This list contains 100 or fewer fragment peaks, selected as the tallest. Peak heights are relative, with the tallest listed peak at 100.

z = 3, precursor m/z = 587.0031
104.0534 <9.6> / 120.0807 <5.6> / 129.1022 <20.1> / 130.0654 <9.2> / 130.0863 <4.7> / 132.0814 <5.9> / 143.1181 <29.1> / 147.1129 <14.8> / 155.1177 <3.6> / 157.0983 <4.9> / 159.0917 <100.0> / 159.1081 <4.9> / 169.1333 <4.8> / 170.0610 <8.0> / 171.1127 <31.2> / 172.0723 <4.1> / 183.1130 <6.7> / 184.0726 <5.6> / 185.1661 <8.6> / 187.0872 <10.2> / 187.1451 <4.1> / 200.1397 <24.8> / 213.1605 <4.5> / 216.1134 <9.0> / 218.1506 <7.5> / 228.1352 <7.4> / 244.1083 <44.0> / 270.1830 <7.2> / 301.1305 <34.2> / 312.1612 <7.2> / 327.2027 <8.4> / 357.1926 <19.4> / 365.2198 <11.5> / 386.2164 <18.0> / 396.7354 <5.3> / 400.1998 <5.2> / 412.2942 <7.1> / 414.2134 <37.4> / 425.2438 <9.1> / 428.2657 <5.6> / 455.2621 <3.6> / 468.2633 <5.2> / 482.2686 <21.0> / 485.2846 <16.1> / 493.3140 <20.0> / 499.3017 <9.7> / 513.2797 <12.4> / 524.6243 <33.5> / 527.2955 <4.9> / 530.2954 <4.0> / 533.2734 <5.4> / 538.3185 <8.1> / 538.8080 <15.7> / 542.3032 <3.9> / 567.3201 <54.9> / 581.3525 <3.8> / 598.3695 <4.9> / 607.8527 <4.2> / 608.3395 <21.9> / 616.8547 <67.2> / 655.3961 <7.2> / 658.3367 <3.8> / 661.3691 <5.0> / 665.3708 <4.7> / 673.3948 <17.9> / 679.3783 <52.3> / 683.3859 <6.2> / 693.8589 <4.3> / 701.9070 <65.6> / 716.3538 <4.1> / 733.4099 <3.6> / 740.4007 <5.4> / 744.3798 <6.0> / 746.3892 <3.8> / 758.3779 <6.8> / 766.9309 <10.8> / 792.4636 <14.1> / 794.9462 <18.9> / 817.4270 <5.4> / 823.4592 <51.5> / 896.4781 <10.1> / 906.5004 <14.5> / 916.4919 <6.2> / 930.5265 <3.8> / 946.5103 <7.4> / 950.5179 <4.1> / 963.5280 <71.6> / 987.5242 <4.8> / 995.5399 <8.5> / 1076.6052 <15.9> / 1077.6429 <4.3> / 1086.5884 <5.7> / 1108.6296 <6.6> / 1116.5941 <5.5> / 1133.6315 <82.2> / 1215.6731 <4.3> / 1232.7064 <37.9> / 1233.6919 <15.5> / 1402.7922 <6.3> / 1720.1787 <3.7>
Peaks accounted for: y1 (147.1129), y2 (218.1506), y3 (365.2198), y3(2+) (183.1130), y4 (493.3140), y5 (608.3395), y6 (679.3783), y7 (792.4636), y7(2+) (396.7354), y8 (906.5004), y9 (963.5280), y9(2+) (482.2686), y10 (1076.6052), y10(2+) (538.8080), y11 (1133.6315), y11(2+) (567.3201), y12 (1232.7064), y12(2+) (616.8547), y13(2+) (673.3948), y14 (1402.7922), y14(2+) (701.9070), y15(2+) (794.9462), y16(2+) (823.4592), b2 (171.1127), b3 (357.1926), b4 (414.2134), b5 (527.2955), b7 (683.3859), y1-18 (129.1022), y1-17 (130.0863), y2-18 (200.1397), y6-18 (661.3691), y9-17 (946.5103), y10-17(2+) (530.2954), y11-17 (1116.5941), y12-17 (1215.6731), y12-18(2+) (607.8527), b7-18 (665.3708), b10-17 (950.5179), a2 (143.1181), a4 (386.2164), a5 (499.3017), a7 (655.3961), VG internal (157.0983), GN internal (172.0723), IV-28 internal (185.1661), IV internal (213.1605), GW-28 internal (216.1134), GW internal (244.1083), GIV internal (270.1830), GWG internal (301.1305), GIVG internal (327.2027), imm. F (120.0807), imm. W (159.0917)
Shortlist:
1. IGWGIVGLGNIADKFAK, probability 99%
Modifications: none
Elemental formula: C83H131N21O21
Intensity explained: 78%
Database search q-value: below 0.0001
Protein match: Trans-1,2-dihydrobenzene-1,2-diol dehydrogenase (Celly_2701, F0RAF5)
Protein positions: 5-21
Organism: Cellulophaga lytica
Precursor neutral mass: 1757.987 Da
Residues whose order the peaks leave open: none
Likely co-fragmented peptide: NLPVDLLVYDLETKK, charge 3, m/z 587.34; its peaks: b2 (228.1352), y6 (733.4099), y7 (896.4781), y8 (995.5399), y9 (1108.6296)

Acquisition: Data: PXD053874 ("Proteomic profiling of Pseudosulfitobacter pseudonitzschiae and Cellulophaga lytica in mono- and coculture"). Species in the dataset: Cellulophaga lytica and Pseudosulfitobacter pseudonitzschiae. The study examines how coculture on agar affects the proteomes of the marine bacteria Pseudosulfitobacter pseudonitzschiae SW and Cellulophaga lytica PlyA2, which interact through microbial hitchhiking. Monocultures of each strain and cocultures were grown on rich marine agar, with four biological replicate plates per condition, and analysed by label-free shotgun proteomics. Conditions of this sample: material: cells from agar colonies; medium: RMAR agar (1.2% agar). Protein cleavage by trypsin. Mass spectrometer: Orbitrap Exploris 480. Fragmentation method: HCD.